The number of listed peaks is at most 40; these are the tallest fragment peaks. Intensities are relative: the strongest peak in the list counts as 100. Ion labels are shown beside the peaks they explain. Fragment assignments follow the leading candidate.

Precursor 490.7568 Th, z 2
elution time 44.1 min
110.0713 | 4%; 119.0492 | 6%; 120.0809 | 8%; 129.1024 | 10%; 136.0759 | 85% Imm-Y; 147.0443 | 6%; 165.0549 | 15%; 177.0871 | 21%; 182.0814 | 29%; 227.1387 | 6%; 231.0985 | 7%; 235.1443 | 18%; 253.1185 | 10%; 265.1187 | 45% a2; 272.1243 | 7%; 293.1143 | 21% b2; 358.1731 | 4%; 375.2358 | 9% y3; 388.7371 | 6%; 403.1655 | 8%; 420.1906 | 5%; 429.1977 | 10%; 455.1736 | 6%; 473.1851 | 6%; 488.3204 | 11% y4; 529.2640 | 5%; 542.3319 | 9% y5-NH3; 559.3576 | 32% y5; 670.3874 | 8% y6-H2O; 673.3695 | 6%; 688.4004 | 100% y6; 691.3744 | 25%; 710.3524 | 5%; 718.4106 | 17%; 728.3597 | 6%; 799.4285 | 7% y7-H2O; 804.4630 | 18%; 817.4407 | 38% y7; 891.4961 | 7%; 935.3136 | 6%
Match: YEEAIRTV, probability 99%
PTMs: none; Formula: C43H69N11O15; Error: +1.6 ppm; Intensity explained: 56%; Bonds covered: 5 of 7; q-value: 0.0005; Protein: Pre-mRNA-splicing factor SYF1 (XAB2, Q9HCS7); Location: 279-286; Measured neutral mass: 979.499 Da

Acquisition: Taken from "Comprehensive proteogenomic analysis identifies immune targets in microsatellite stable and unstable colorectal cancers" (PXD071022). Sample species: Homo sapiens. Recorded for this sample: material: primary tumor tissue (large intestine); clinical group: mucinous adenocarcinoma; extract: HLA class I peptides (W6/32 immunoprecipitation). The peptides went into the measurement without being digested by a protease. The spectra were recorded on Orbitrap Ascend.